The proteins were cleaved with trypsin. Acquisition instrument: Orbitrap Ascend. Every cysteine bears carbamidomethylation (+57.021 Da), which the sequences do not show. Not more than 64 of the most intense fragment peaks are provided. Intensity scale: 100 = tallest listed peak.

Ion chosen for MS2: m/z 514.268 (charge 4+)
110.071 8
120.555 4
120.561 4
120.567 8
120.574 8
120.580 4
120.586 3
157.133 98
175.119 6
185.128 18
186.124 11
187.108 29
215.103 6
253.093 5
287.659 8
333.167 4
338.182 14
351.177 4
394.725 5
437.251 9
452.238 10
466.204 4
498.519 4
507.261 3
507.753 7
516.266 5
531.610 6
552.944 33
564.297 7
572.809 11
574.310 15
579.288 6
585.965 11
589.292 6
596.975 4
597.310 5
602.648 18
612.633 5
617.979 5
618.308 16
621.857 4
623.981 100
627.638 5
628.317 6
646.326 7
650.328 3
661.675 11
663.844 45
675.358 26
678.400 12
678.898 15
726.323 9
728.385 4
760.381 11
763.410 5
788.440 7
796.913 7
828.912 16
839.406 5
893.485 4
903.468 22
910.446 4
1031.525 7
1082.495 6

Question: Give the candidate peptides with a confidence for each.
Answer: AINVHDLM(ox)LQDITHVYR (very strong, 99%)

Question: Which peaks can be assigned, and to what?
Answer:
| m/z | ion |
|---|---|
| 623.98 | y15 3+ |
| 157.13 | a2 |
| 552.94 | y13 3+ |
| 675.36 | y5 |
| 903.47 | y7 |
| 185.13 | b2 |
| 828.91 | y13 2+ |
| 574.31 | y4 |
| 338.18 | y2 |
| 661.68 | y16 3+ |
| 585.97 | y14 3+ |
| 572.81 | y9 2+ |
| 760.38 | y12 2+ |
| 452.24 | y7 2+ |
| 437.25 | y3 |
| 110.07 | H immonium |
| 287.66 | y4 2+ |
| 796.91 | y13-CH4SO 2+ |
| 1031.53 | y8 |
| 788.44 | y6 |
| 646.33 | y10 2+ |
| 507.75 | y8-NH3 2+ |
| 564.30 | y9-NH3 2+ |
| 175.12 | y1 |
| 394.73 | y6 2+ |
| 516.27 | y8 2+ |
| 253.09 | HD internal |
| 763.41 | b7 |
| 728.39 | y12-CH4SO 2+ |
| 466.20 | NVHD internal |
| 351.18 | NVH internal |
| 910.45 | b8 |
| 650.33 | b6 |
| 507.26 | y12 3+ |